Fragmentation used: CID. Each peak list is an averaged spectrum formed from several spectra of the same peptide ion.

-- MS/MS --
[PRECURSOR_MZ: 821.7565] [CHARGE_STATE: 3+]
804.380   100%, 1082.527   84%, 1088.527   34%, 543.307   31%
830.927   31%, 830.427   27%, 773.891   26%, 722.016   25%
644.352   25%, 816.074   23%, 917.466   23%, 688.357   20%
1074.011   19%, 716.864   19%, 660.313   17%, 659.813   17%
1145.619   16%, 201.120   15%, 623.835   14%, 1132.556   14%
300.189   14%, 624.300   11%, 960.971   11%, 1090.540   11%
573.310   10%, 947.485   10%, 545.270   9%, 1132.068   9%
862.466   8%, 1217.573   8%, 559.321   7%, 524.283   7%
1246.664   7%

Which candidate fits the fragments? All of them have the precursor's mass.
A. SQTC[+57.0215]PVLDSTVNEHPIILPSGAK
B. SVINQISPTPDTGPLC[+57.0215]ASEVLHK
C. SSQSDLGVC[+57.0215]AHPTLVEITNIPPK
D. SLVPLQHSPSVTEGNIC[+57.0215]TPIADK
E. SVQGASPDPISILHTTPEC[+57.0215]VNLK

The answer is D, SLVPLQHSPSVTEGNIC[+57.0215]TPIADK.

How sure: near certain
Peak identities:
y_7 804.380
y_20++ 1082.527
y_10 1088.527
y_5 543.307
b_16++ isotope 830.927
b_16++ 830.427
b_15++ 773.891
y_20+++ 722.016
y_6 644.352
p-NH3+++ 816.074
y_8 917.466
b_13++ 688.357
y_20-NH3++ 1074.011
b_14++ 716.864
y_12++ isotope 660.313
y_12++ 659.813
b_11 1145.619
b_2 201.120
b_12++ 623.835
y_21++ isotope 1132.556
b_3 300.189
b_18++ 960.971
b_11++ 573.310
y_21++ 1132.068
b_8 862.466
y_11 1217.573
b_12 1246.664